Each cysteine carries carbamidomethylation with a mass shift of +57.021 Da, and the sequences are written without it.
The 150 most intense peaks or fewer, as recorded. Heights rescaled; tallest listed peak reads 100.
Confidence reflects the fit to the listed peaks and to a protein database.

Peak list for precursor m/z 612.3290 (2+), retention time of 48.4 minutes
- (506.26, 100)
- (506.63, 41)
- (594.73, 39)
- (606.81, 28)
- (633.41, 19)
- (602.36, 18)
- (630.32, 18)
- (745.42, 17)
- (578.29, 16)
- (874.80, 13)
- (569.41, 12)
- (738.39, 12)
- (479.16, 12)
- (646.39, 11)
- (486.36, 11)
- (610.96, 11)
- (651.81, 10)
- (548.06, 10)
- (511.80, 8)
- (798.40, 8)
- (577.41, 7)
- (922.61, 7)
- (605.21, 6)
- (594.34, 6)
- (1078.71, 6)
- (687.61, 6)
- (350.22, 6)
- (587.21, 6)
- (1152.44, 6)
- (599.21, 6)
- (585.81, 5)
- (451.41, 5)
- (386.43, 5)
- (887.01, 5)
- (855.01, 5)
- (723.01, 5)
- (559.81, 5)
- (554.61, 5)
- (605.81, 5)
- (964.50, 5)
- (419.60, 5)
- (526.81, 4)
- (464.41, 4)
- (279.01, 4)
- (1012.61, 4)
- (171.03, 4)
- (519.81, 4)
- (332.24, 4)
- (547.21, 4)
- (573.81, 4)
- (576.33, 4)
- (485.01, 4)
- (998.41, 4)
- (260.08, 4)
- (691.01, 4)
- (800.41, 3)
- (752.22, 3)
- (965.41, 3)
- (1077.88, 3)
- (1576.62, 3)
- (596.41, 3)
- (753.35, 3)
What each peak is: 506.26 y8++, 745.42 y6, 578.29 b5, 738.39 b6, 479.16 b4, 646.39 y5, 486.36 y4, 350.22 b3, 451.41 a4, 964.50 b8, 332.24 b3-H2O, 260.08 y2, 965.41 b8 iso1
Top hit: VIHEVCPELK [99%]
PTMs: only the fixed ones
Chemical formula: C54H90N14O16S
Monoisotopic mass: 1222.6380 Da
Matched intensity: 34%
Backbone bonds with an ion: 6 of 9
Protein match: AMP binding domains-containing protein (dnm_037090, A0A975GNE0)
Position in protein: 130-139
Observed mass: 1222.643 Da
Residues the ladder does not order: V1-I2, P7-E8, L9-K10

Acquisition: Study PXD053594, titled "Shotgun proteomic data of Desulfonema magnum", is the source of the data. Sample: Desulfonema magnum str. Montpellier. Cleavage enzyme: trypsin. Spectra were acquired on Bruker Daltonics amaZon series. MS2 resolution: low (0.5 m/z tolerance).